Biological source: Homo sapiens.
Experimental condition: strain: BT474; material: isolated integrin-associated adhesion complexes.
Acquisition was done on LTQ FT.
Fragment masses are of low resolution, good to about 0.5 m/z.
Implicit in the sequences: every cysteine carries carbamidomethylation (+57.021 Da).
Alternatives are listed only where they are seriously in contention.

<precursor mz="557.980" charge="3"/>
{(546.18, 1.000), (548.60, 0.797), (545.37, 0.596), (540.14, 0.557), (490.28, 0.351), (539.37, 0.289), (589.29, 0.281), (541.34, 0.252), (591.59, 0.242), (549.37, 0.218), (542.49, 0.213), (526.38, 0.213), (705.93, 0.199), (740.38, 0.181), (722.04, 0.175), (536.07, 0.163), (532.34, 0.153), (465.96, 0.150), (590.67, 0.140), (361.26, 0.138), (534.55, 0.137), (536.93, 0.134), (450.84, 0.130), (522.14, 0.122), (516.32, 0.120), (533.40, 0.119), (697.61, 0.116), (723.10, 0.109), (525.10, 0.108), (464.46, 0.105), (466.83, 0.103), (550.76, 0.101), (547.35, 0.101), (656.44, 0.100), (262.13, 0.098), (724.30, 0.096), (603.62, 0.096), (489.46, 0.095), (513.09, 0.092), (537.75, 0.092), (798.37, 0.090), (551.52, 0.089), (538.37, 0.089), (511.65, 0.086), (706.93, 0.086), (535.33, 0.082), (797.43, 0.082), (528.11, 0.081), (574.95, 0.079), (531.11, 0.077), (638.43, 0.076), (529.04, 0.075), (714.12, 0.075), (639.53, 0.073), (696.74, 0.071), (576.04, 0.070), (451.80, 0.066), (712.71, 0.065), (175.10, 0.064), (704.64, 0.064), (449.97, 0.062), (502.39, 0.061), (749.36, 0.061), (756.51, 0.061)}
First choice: unknown
Observed mass: 1670.918 Da